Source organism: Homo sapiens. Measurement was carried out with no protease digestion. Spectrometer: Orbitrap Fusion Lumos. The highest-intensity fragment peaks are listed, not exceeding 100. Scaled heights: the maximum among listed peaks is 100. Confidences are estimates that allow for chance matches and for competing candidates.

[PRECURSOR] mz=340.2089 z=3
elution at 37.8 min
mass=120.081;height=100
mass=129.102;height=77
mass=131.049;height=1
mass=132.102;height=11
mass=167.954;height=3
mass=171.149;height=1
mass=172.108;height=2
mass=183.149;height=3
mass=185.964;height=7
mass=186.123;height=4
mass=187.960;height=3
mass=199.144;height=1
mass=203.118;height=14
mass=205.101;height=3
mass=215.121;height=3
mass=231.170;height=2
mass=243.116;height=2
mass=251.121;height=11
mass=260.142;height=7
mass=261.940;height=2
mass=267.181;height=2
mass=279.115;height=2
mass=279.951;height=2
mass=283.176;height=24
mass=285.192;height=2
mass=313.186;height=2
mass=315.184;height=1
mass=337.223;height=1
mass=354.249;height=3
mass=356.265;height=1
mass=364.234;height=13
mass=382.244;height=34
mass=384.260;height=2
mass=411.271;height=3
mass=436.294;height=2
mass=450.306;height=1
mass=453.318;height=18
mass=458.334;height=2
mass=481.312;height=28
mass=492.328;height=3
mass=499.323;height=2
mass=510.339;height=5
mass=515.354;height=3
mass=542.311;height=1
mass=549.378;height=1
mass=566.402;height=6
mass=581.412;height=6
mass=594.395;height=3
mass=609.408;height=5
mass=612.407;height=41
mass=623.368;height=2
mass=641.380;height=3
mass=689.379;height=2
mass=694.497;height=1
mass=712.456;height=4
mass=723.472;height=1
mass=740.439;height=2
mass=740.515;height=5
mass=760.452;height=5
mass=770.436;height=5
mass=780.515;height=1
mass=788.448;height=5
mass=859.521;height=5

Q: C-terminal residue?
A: Leucine or isoleucine (L/I).

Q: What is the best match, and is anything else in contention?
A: {"FMKPGKVVL": "99%"}

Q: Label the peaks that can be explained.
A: 120.081: imm. F, 612.407: y6, 382.244: internal PGKV, 481.312: internal PGKVV, 283.176: internal KPG, 251.121: a2, 132.102: y1, 770.436: b7-H2O, 788.448: b7, 760.452: a7, 411.271: internal KPGK, 515.354: y5, 689.379: b6, 384.260: internal GKVV, 231.170: y2, 279.115: b2, 285.192: internal GKV, 458.334: y4, 723.472: y7-NH3

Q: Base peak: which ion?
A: The ion at m/z 120.081 is imm. F, corresponding to the immonium ion of phenylalanine.

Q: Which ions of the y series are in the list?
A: y1, y2, y4, y5 and y6.

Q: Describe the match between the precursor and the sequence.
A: The theoretical value, m/z 340.2088, yields a relative error of +0.4 ppm.

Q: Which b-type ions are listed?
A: b2, b6 and b7.